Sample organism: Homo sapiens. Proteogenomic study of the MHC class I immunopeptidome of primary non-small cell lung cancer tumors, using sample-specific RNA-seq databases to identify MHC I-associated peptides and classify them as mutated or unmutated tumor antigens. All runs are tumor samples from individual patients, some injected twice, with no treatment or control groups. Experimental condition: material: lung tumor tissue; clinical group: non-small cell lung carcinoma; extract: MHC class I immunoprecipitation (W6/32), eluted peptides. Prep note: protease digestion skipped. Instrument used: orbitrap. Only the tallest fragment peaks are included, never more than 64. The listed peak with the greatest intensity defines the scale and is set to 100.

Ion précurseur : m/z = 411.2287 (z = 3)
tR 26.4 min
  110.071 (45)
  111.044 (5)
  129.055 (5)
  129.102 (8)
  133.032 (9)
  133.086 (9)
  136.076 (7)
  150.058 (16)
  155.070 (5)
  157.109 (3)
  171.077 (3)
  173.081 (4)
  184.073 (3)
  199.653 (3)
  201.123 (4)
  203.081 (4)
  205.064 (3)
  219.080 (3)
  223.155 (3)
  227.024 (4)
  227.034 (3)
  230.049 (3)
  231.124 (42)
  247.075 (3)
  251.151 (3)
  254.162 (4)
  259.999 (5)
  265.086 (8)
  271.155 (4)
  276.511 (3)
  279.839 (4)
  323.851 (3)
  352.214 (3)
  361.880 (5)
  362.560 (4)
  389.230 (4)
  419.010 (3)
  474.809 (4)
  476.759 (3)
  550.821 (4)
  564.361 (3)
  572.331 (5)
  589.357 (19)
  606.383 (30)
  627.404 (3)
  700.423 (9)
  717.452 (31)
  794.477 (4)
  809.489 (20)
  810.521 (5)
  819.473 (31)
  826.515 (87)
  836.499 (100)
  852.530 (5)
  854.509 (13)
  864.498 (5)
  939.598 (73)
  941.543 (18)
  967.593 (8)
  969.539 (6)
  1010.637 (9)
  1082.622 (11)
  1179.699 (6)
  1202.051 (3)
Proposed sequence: RRLYKHLDM, secure
Modified residues: none
Molecular formula: C54H90N18O13S
Calculated monoisotopic mass: 1230.6655 Da
Bond coverage: 6 of 8
Species: Homo sapiens
Order not fixed by the main ion series: L3-Y4
Annotated peaks: 110.071 [immonium H] | 136.076 [immonium Y] | 150.058 [y1+] | 157.109 [b2++] | 247.075 [y2-H2O+] | 265.086 [y2+] | 572.331 [b4-NH3+] | 589.357 [b4+] | 700.423 [b5-NH3+] | 717.452 [b5+] | 826.515 [a6+] | 836.499 [b6-H2O+] | 854.509 [b6+] | 939.598 [a7+] | 967.593 [b7+] | 1082.622 [b8+]